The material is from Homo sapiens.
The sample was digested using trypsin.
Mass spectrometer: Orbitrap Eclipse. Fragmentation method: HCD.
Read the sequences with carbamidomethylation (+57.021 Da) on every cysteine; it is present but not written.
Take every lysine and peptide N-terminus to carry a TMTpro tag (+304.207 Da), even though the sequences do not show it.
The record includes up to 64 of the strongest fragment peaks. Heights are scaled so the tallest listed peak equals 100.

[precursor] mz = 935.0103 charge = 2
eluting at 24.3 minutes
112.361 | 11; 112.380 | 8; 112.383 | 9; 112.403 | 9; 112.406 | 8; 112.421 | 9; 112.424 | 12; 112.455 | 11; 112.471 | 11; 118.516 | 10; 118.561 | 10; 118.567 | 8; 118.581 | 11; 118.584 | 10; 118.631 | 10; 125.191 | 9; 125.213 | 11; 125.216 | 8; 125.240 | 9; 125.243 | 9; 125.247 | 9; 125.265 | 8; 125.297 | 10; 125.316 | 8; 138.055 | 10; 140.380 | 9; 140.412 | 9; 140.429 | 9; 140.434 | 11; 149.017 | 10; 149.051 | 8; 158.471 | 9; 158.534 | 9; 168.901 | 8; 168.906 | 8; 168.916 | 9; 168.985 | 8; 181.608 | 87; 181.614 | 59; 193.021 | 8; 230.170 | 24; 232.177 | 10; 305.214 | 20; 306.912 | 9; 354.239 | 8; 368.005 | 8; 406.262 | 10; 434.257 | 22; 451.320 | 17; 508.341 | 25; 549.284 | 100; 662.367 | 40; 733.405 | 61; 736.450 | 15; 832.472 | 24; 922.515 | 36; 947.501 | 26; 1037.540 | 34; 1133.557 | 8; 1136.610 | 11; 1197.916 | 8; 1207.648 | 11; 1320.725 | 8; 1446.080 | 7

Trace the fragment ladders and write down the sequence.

The precursor ion (m/z 935.0103, charge 2+) has a neutral mass of 1868.006 Da.

y series read C-terminus first; origin at water plus a proton (19.018):
y1 451.320: +432.302 = K(+304.21)
y2 508.341: +57.021 = G
y4 736.450: +228.109 = a gap that fits D + L/I, or E + V, or M + P (order open)
y? 922.515: +186.065 = a gap that fits W, or A + D, or E + G (order open)
y? 1037.540: +115.025 = tentatively D
y? 1136.610: +99.070 = V
y? 1207.648: +71.038 = A
y? 1320.725: +113.077 = L/I
MH+ exceeds the last y ion by 548.29, corresponding to a gap that fits D + E, or M(+15.99) + P, after taking off the terminal +304.21 (order open)

Here is the b series, read from the N-terminus and starting from a proton (1.007):
b1 434.257: +433.250 = E with the terminal +304.21
b2 549.284: +115.027 = D
b3 662.367: +113.083 = L/I
b4 733.405: +71.038 = A
b5 832.472: +99.067 = V
b6 947.501: +115.029 = tentatively D
b8 1133.557: +186.056 = a gap that fits A + D, or E + G (order open)

What the steps support is EDLAV<115.029><186.056><228.109>GK; they leave the rest open. L stands for leucine or isoleucine, which have the same mass.

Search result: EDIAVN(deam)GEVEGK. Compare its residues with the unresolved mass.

115.029 = N(deam) (calculated 115.027)
186.056 = GE (calculated 186.064)
228.109 = VE (calculated 228.111)
Whole peptide: calculated 1868.002 Da, measured 1868.006.

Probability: 0.99
Ion assignments:
b2: 549.28
b4: 733.41
b3: 662.37
y6: 922.52
y7: 1037.54
b6: 947.50
y2: 508.34
b5: 832.47
b1: 434.26
intact tag: 305.21
y1: 451.32
y4: 736.45
y9: 1207.65
y8: 1136.61
a1: 406.26
y10: 1320.73
b8: 1133.56